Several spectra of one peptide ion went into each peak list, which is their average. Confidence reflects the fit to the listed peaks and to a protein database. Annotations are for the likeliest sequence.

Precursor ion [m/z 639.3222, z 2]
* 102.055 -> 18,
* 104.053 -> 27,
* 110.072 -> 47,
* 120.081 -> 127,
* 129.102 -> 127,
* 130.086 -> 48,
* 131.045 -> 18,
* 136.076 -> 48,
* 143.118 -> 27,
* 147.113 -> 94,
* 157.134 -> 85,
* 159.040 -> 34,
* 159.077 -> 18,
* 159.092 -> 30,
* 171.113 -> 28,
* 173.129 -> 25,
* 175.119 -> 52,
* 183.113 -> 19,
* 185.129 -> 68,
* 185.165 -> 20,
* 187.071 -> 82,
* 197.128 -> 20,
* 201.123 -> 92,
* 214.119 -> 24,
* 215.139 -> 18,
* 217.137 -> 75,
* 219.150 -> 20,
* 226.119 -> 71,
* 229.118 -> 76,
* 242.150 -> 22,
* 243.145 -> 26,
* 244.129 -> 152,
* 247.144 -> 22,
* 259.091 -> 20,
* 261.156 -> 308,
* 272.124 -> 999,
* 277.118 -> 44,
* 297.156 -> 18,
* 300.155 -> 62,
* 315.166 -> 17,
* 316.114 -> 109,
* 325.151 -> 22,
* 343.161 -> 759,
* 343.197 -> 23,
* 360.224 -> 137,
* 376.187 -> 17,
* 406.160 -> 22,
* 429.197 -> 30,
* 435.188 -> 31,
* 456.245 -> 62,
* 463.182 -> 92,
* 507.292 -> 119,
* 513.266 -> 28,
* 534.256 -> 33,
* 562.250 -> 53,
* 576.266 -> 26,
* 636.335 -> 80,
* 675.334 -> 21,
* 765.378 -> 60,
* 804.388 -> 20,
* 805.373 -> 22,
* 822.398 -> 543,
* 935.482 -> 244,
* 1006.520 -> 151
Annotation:
  147.113 y1 +K
  261.156 y2 +N
  360.224 y3 +V
  507.292 y4 +F
  636.335 y5 +E
  765.378 y6 +E
  822.398 y7 +G
  935.482 y8 +L
  1006.520 y9 +A
  159.040 b1 +(carb)-D
  272.124 b2 +I
  343.161 b3 +A
  456.245 b4 +L
  513.266 b5 +G
  129.102 y1-H2O
  130.086 y1-NH3
  243.145 y2-H2O
  343.197 y3-NH3
  804.388 y7-H2O
  805.373 y7-NH3
  325.151 b3-H2O
  131.045 a1
  244.129 a2
  315.166 a3
  143.118 int. LG-CO
  157.134 int. IA-CO
  159.077 int. GE-CO
  171.113 int. LG
  185.129 int. IA
  187.071 int. GE
  214.119 int. VN
  219.150 int. FV-CO
  242.150 int. ALG
  247.144 int. FV
  259.091 int. EE
  277.118 int. EF
  300.155 int. LGE
  316.114 int. GEE
  376.187 int. EFV
  406.160 int. EEF
  429.197 int. LGEE
  463.182 int. GEEF
  102.055 imm E
  120.081 imm F
Top hit: (carb)-DIALGEEFVNK
Conf.: 99%
Backbone bonds with an ion: 10 of 10
Protein match: Malate dehydrogenase (mdh, P61889)
Location: 302-312
Protein's organism: Escherichia coli
Order taken from the database: none

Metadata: Sample: Escherichia coli. Fragmentation was done with HCD.